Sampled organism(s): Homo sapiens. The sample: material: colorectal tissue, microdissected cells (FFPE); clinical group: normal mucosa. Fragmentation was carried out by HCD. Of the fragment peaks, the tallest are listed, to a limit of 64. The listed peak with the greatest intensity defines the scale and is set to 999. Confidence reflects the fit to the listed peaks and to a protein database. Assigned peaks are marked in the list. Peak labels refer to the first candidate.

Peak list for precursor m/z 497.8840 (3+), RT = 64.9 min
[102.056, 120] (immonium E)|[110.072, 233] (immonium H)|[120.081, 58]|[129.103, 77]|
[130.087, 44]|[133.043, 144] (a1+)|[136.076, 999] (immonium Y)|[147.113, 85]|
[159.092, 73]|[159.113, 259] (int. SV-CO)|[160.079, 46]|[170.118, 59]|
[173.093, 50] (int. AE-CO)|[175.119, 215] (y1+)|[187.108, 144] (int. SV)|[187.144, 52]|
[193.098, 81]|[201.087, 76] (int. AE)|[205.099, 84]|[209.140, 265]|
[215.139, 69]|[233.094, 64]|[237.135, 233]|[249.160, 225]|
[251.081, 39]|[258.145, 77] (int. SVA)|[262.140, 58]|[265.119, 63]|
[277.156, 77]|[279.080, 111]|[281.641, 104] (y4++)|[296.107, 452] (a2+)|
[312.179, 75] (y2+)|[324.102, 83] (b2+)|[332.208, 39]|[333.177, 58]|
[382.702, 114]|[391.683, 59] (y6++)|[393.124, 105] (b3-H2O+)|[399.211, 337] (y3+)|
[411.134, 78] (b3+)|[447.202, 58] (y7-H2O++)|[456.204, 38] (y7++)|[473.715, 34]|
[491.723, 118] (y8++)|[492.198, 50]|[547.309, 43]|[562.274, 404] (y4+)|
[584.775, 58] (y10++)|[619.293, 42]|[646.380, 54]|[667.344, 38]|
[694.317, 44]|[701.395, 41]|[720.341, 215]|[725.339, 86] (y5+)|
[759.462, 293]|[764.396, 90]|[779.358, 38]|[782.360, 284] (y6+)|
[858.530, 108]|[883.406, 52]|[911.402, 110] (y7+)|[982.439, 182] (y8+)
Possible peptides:
  C[+57.0215]YSVAEGYYSHR, almost certain
Calculated mass: 1490.6249 Da; Precursor error: +3.6 ppm; Cleavages seen: 10 of 11; Taxon: Homo sapiens; Residues whose order the peaks leave open: C1-Y2